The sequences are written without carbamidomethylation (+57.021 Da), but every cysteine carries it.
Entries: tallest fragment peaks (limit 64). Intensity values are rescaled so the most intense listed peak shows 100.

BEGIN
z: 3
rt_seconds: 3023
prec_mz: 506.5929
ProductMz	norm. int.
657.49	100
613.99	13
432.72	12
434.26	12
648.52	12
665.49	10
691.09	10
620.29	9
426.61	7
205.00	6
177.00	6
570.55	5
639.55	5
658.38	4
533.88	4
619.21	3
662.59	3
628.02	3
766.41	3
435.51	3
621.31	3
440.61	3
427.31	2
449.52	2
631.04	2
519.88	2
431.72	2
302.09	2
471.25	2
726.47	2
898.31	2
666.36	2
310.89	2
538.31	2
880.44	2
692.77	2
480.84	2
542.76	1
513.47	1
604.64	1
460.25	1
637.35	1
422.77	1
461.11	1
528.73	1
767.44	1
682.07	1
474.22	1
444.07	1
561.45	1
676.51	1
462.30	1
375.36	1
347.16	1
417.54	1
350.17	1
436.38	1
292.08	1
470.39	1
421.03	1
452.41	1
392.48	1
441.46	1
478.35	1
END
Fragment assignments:
434.26 → y4
570.55 → y9^2
613.99 → y10^2
657.49 → y11^2
205.00 → b2
766.41 → y6-17
648.52 → y11-18^2
432.72 → y11-18^3
533.88 → b9-18^2
177.00 → a2
620.29 → y5 or b6
767.44 → y6-17 isotope
Proposed peptide: GFSSLKDYWSTVK
P(correct): 0.99
Modified residues: none
Elemental formula: C71H104N16O21
Theoretical neutral mass: 1516.7562 Da
Explained intensity: 62%
Cleavages seen: 4 of 12
From protein: Apolipoprotein C-III (APOC3, P02656)
Protein positions: 66-78
Residues whose order the peaks leave open: G1-F2, L5-W9, S10-K13

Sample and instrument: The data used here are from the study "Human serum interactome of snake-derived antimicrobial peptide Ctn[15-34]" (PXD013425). Organism(s): Homo sapiens. Sample details: material: serum; extract: affinity purification. Digestion: trypsin. Instrument used: LTQ Orbitrap Velos. Fragmentation used: CID. MS2 resolution: low (0.5 m/z tolerance).